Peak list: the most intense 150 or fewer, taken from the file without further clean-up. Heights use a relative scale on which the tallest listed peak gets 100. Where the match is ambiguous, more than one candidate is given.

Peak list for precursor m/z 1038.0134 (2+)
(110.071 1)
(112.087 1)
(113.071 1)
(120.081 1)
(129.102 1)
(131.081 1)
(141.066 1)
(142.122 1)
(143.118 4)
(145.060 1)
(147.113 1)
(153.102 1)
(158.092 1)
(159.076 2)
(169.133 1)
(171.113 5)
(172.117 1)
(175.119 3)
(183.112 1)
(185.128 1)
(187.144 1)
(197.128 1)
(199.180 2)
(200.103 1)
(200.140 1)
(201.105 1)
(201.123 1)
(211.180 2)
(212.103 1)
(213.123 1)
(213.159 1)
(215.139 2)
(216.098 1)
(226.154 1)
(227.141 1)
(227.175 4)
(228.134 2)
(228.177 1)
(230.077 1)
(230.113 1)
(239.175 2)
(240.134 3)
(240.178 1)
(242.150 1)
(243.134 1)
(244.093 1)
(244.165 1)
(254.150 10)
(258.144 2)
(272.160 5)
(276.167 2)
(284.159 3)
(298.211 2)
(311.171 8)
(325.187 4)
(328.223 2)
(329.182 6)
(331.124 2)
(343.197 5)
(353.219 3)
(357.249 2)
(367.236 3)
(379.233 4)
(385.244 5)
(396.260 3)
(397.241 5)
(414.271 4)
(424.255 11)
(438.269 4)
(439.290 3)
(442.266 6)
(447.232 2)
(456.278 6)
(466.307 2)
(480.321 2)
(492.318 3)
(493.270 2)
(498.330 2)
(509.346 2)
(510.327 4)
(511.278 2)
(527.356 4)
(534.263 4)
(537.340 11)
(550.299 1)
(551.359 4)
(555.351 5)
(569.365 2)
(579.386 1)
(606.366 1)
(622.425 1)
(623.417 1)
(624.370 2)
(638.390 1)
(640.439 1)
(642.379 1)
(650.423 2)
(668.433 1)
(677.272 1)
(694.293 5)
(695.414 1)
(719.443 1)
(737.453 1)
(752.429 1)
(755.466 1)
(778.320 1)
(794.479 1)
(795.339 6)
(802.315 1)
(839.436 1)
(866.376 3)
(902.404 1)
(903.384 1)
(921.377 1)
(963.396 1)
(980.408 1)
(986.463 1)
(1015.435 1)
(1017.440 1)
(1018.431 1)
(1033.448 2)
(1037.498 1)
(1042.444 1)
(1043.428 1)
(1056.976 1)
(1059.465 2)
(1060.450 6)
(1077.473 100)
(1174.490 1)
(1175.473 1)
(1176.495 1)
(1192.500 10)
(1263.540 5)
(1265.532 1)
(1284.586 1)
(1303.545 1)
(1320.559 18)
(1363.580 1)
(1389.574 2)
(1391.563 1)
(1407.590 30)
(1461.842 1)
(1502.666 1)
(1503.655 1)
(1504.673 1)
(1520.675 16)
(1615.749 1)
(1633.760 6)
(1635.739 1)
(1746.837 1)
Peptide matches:
1. AVGTLLLSGADPNATC(+57.02)SGNTR (0.99)
Modified residues: carbamidomethylation on C16 | Calculated monoisotopic mass: 2074.0113 Da | Matched intensity: 76% | Backbone bonds with an ion: 17 of 20 | Order not shown by the fragments: A1-V2, P12-N13, G18-N19
Annotated peaks: y1+ at 175.12, y2+ at 276.17, y4+ at 447.23, y5+ at 534.26, y6+ at 694.29, y7+ at 795.34, y8+ at 866.38, y10+ at 1077.47, y11+ at 1192.50, y12+ at 1263.54, y13+ at 1320.56, y14+ at 1407.59, y15+ at 1520.68, y16+ at 1633.76, y17+ at 1746.84, b2+ at 171.11, b3+ at 228.13, b4+ at 329.18, b5+ at 442.27, b6+ at 555.35, b7+ at 668.43, b8+ at 755.47, y1-NH3+ at 158.09, y6-NH3+ at 677.27, y7-NH3+ at 778.32, y9-NH3+ at 963.40, y10-H2O+ at 1059.47, y10-NH3+ at 1060.45, y11-H2O+ at 1174.49, y11-NH3+ at 1175.47, y14-H2O+ at 1389.57, y15-H2O+ at 1502.67, y15-NH3+ at 1503.66, y16-H2O+ at 1615.75, b2-H2O+ at 153.10, b4-H2O+ at 311.17, b5-H2O+ at 424.26, b6-H2O+ at 537.34, b7-H2O+ at 650.42, b8-H2O+ at 737.45, b9-H2O+ at 794.48, a2+ at 143.12, a3+ at 200.14, a5+ at 414.27, a6+ at 527.36, a7+ at 640.44, internal GT-CO at 131.08, internal GT-H2O at 141.07, internal SG at 145.06, internal GT at 159.08, internal LS-H2O at 183.11, internal TL-CO at 187.14, internal TL-H2O at 197.13, internal LL-CO at 199.18, internal LS at 201.12, internal PN at 212.10, internal TL at 215.14, internal NT at 216.10, internal LL at 227.18, internal VGT-H2O at 240.13, internal GAD at 244.09, internal GTL-H2O at 254.15, internal VGT at 258.14, internal GTL at 272.16, internal TLL at 328.22, internal SGAD at 331.12, internal GTLL at 385.24, imm(R-NH3) at 112.09, b2+ iso1 at 172.12, internal LL iso1 at 228.18

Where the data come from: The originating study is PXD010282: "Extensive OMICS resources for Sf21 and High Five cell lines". The study covers Spodoptera frugiperda and Trichoplusia ni. Sample details: strain: Sf21; material: cells; extract: tryptic peptides, high pH reversed-phase prefractionated; method: MaxQuant Andromeda peak list, HCD FTMS. Digestion was done with trypsin. Fragment peaks have been charge-reduced to 1+ wherever their charge could be determined.